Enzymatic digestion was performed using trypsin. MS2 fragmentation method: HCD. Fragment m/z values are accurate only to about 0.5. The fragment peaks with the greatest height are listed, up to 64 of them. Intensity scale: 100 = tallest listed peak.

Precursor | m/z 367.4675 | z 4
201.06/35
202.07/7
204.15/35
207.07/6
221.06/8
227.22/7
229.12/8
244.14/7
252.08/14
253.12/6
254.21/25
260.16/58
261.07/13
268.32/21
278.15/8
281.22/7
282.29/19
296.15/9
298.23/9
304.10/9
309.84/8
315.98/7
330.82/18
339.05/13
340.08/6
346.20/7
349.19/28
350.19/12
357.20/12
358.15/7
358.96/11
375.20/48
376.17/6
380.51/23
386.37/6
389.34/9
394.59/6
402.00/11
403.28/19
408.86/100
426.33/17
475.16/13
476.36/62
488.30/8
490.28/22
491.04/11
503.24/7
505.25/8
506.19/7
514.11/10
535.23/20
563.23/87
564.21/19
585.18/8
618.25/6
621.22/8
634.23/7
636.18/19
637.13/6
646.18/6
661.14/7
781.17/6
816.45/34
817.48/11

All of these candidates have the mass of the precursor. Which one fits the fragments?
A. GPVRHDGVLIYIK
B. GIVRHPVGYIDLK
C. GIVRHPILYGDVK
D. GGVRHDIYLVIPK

B, sequence GIVRHPVGYIDLK.

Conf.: 99%
Matched peaks: y2 = 260.16; b5^2 = 282.29; b6^2 = 330.82; y3-H2O = 357.20; y3 = 375.20; y3 iso1 = 376.17; b7^2 = 380.51; b8^2 = 408.86; b4 = 426.33; y4 = 488.30; b9^2 = 490.28; b5 = 563.23; b5 iso1 = 564.21; b8 = 816.45; b8 iso1 = 817.48